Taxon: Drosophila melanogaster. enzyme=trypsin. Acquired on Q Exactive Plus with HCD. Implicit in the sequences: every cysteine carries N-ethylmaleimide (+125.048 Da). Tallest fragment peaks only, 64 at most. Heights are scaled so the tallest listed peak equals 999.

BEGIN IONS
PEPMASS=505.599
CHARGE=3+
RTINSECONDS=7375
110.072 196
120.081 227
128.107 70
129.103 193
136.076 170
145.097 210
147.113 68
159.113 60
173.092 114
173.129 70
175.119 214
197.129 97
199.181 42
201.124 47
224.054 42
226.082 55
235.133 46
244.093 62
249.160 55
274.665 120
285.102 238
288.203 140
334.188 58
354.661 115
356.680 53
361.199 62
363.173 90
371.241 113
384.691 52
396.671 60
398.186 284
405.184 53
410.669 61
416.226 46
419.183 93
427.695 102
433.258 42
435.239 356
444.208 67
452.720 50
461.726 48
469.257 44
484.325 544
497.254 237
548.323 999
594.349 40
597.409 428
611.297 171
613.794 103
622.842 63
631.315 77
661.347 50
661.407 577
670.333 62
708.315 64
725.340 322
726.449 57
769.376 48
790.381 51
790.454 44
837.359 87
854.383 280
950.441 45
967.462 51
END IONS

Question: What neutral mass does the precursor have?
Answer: Result 1513.775 Da; calc: (m/z − 1.00728) × 3.

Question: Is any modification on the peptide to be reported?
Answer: Yes, it carries oxidation on M1 and oxidation on M10.

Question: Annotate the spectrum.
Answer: {"imm(H)": 110.072, "y1": 175.119, "internal NE-H2O": 226.082, "internal NE": 244.093, "y4(2+)": 274.665, "b2": 285.102, "y2": 288.203, "b3-CH4SO": 334.188, "b6-NH3(2+)": 354.661, "b6(2+)": 363.173, "y3-CH4SO": 371.241, "b3": 398.186, "b7-NH3(2+)": 419.183, "b7(2+)": 427.695, "b4-CH4SO": 433.258, "y3": 435.239, "a4": 469.257, "y4-CH4SO": 484.325, "b4": 497.254, "y4": 548.323, "y5-CH4SO": 597.409, "b5": 611.297, "y5": 661.407, "b6-NH3": 708.315, "b6": 725.340, "y6-CH4SO": 726.449, "b7-CH4SO": 790.381, "y6": 790.454, "b7-NH3": 837.359, "b7": 854.383, "b8-NH3": 950.441, "b8": 967.462}

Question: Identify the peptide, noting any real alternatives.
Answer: {"M(+15.99)HLVNNELLM(+15.99)LR": 0.99}

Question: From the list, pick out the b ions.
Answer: b2, b3, b4, b5, b6, b7 and b8.

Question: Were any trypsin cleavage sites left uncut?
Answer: It has none.

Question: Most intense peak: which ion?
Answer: At m/z 548.323: y4, corresponding to the last 4 residues (LMLR), charge 1+.